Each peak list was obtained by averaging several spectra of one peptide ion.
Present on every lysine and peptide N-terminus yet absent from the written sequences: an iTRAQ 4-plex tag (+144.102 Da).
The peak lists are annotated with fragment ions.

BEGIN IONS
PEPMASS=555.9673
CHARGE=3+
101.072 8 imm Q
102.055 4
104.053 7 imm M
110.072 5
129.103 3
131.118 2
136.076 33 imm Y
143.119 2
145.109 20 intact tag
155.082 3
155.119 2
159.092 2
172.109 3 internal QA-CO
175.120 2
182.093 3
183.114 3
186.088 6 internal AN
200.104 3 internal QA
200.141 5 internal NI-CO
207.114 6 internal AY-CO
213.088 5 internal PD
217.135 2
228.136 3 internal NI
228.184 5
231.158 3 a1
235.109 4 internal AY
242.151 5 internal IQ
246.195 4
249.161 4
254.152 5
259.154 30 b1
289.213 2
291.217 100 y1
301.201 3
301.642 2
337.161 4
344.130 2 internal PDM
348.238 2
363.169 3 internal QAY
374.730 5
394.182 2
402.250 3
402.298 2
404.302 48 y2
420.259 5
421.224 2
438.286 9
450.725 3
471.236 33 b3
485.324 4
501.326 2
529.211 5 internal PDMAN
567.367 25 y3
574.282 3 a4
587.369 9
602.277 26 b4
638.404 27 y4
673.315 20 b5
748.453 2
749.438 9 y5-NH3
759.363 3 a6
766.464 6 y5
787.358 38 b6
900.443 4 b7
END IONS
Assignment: NPDMANIQAYLK - 99%
Elemental formula: C68[13C]6H120N18[15N]2O21S
Calculated mass: 1664.8800 Da
Matched intensity: 81%
Backbone bonds with an ion: 10 of 11
Order taken from the database: P2-D3

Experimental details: Sample from Plasmodium falciparum. Fragmentation by HCD.